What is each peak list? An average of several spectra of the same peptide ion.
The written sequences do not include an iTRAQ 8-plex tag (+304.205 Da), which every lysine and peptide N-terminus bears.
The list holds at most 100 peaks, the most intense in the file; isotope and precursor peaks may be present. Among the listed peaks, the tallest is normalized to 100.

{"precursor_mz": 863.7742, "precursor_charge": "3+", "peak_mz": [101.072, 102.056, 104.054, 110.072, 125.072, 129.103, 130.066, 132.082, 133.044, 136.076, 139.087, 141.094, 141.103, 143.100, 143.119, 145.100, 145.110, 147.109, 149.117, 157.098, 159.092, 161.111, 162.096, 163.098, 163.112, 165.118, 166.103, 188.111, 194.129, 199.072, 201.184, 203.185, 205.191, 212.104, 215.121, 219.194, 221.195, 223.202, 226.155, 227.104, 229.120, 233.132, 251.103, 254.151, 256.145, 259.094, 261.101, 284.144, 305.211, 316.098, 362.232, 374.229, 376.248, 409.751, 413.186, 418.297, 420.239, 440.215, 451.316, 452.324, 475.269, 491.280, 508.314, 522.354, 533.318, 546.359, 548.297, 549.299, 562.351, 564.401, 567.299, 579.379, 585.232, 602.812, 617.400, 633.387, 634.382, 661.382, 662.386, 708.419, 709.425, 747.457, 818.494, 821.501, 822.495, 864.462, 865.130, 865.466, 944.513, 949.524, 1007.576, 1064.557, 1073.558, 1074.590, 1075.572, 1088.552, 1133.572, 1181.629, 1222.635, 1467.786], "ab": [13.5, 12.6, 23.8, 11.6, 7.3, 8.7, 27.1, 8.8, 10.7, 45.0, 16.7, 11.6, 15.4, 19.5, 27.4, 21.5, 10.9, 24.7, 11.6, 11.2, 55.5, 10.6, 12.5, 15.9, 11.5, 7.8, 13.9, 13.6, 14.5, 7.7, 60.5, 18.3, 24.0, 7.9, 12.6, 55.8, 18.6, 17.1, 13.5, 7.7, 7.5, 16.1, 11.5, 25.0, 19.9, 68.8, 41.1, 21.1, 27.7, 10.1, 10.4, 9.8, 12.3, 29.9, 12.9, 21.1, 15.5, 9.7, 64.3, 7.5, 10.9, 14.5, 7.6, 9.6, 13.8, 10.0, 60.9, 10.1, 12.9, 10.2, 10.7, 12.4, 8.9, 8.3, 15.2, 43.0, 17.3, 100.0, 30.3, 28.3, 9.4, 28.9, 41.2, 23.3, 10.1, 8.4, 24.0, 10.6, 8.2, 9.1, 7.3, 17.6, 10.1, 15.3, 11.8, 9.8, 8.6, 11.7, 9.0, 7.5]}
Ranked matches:
* GEGIPWEGN[+0.9840]YSSWLEQK 99%
Organism: Escherichia coli | Order not shown by the fragments: P5-W6, G8-Y10
Identified fragments: 661.38 [b4]; 451.32 [y1]; 548.30 [b3]; 159.09 [immonium W]; 136.08 [immonium Y]; 633.39 [a4]; 662.39 [b4 13C]; 708.42 [y3]; 305.21 [tag ion]; 821.50 [y4]; 634.38 [a4 13C]; 491.28 [b2]; 101.07 [immonium Q]; 562.35 [y2-17]; 413.19 [int PWE]; 102.06 [immonium E]; 579.38 [y2]; 1181.63 [y7]; 362.23 [b1]; 1073.56 [b7]; 822.50 [y4 13C]; 549.30 [b3 13C]; 709.43 [y3 13C]; 585.23 [int PWEGN[+0.9840]]; 944.51 [b6]; 452.32 [y1 13C]; 1007.58 [y5]

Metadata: The sample under study is from Escherichia coli. Fragment ions were generated by HCD.